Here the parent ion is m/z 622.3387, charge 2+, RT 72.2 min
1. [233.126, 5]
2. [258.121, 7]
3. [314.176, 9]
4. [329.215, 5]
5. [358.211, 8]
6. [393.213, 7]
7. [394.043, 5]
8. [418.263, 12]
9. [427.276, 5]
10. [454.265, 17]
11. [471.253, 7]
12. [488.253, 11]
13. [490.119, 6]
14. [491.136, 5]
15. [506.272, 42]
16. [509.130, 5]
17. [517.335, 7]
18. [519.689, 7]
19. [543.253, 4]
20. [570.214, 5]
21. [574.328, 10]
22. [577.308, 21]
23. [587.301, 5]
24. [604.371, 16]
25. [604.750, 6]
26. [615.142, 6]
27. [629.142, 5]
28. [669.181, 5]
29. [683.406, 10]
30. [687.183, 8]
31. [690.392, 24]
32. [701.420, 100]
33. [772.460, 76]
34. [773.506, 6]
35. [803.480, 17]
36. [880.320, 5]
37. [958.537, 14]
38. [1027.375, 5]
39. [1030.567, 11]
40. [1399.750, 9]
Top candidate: DVAWAPSVGLTK
Match probability: 99%
Formula: C57H90N14O17 | Share of listed intensity explained: 49% | Cleavages seen: 6 of 11 | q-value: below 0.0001 | Protein: Protein transport protein sec13 (sec13, O94319) | Residues: 210-221 | Observed mass: 1242.663 Da | Order not fixed by the main ion series: D1-A3, G9-K12
Matched peaks: 418.263: y4, 517.335: y5, 604.371: y6, 701.420: y7, 772.460: y8, 958.537: y9, 543.253: b5, 683.406: y7-H2O, 471.253: y9-NH3^2, 454.265: internal-PSVGL

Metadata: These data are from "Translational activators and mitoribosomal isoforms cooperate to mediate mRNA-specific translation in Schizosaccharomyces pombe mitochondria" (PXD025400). The sample was obtained from Schizosaccharomyces pombe 927. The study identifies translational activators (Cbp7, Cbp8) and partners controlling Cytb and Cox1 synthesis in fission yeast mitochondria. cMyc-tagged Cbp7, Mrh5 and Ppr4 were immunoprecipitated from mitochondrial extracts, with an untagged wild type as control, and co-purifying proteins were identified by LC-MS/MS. Sample details: material: mitochondria; extract: anti-cMyc immunoprecipitate. Digested with trypsin. Note that the instrument was timsTOF Pro.